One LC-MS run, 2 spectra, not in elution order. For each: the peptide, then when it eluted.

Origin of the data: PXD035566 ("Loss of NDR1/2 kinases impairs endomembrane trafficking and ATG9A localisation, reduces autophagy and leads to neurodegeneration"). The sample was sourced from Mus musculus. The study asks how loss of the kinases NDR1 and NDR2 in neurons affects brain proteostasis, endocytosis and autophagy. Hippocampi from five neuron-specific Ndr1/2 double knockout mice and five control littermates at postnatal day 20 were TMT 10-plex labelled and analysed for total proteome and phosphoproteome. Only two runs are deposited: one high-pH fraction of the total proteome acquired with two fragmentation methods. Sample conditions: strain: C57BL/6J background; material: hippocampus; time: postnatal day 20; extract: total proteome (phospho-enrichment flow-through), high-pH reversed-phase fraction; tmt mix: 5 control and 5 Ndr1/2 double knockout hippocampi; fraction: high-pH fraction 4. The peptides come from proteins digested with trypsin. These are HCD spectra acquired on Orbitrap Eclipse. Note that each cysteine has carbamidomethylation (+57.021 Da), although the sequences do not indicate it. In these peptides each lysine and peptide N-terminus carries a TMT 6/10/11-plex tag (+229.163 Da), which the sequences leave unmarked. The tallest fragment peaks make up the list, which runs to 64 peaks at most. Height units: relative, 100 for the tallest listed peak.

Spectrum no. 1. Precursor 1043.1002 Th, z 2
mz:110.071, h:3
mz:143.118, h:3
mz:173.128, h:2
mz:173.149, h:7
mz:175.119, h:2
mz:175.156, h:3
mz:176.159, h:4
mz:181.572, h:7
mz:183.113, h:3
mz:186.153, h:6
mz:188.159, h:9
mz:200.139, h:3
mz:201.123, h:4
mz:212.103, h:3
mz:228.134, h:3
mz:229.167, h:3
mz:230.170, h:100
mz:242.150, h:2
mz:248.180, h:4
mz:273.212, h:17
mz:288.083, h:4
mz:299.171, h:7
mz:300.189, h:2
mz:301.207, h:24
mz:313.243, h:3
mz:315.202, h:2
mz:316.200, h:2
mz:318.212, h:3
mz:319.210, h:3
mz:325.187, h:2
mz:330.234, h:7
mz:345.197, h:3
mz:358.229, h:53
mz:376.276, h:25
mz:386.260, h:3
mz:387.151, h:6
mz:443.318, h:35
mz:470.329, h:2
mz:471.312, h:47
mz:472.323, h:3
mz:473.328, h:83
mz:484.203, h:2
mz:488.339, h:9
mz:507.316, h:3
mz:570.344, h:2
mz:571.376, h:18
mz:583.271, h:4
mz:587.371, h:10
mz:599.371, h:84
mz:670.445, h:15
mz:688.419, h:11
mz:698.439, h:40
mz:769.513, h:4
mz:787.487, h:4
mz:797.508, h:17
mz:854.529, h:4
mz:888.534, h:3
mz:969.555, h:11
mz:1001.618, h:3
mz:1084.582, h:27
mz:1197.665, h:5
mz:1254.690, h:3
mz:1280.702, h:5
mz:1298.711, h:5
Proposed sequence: AGIQVVGDDLTVTNPK
Confidence: 99%
Explained peaks: 376.276 = y_1, 473.328 = y_2, 587.371 = y_3, 688.419 = y_4, 787.487 = y_5, 888.534 = y_6, 1001.618 = y_7, 301.207 = b_1, 358.229 = b_2, 471.312 = b_3, 599.371 = b_4, 698.439 = b_5, 797.508 = b_6, 854.529 = b_7, 969.555 = b_8, 1084.582 = b_9, 1197.665 = b_10, 1298.711 = b_11, 570.344 = y_3-NH3, 1280.702 = b_11-H2O, 273.212 = a_1, 330.234 = a_2, 443.318 = a_3, 571.376 = a_4, 670.445 = a_5, 769.513 = a_6, 173.128 = internal-TV-CO, 183.113 = internal-TV-H2O, 200.139 = internal-QV-CO, 201.123 = internal-TV, 212.103 = internal-NP, 228.134 = internal-QV, 242.150 = internal-IQ, 288.083 = internal-GDD, 299.171 = internal-GIQ, 387.151 = internal-VGDD, 230.170 = whole tag
RT (min): 100.5

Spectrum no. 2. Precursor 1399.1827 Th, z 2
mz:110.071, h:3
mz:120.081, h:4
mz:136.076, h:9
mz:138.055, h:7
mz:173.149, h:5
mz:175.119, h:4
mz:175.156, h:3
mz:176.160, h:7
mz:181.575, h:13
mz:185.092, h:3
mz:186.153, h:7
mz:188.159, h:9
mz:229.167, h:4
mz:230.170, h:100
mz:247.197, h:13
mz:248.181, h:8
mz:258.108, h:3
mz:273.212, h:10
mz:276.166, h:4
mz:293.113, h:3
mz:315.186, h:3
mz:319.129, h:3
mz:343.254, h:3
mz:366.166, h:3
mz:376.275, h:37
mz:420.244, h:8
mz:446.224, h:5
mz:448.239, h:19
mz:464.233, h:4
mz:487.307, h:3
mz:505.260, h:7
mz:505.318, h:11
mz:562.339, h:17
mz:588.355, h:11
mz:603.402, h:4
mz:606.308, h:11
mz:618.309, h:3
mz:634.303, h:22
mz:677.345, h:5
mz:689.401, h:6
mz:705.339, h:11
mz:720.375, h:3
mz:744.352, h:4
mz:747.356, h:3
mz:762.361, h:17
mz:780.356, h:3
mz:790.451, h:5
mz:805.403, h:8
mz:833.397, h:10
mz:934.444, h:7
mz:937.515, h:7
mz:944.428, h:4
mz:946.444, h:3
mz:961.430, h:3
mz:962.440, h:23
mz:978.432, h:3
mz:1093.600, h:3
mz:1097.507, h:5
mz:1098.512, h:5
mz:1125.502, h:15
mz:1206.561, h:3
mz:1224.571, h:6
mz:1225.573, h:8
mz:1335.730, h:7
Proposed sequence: W(+31.99)GEAGAEYVVESTGVFTTM(+15.99)EK
Confidence: 90%
Explained peaks: 376.275 = y_1, 505.318 = y_2, 448.239 = b_1, 505.260 = b_2, 634.303 = b_3, 705.339 = b_4, 762.361 = b_5, 833.397 = b_6, 962.440 = b_7, 1125.502 = b_8, 1224.571 = b_9, 487.307 = y_2-H2O, 588.355 = y_3-CH4SO, 689.401 = y_4-CH4SO, 790.451 = y_5-CH4SO, 937.515 = y_6-CH4SO, 1093.600 = y_8-CH4SO, 744.352 = b_5-H2O, 944.428 = b_7-H2O, 1206.561 = b_9-H2O, 420.244 = a_1, 606.308 = a_3, 677.345 = a_4, 805.403 = a_6, 934.444 = a_7, 1097.507 = a_8, 258.108 = internal-GEA, 120.081 = immonium F, 136.076 = immonium Y, 230.170 = whole tag, 1098.512 = a_8 M+1, 1225.573 = b_9 M+1
RT (min): 132.7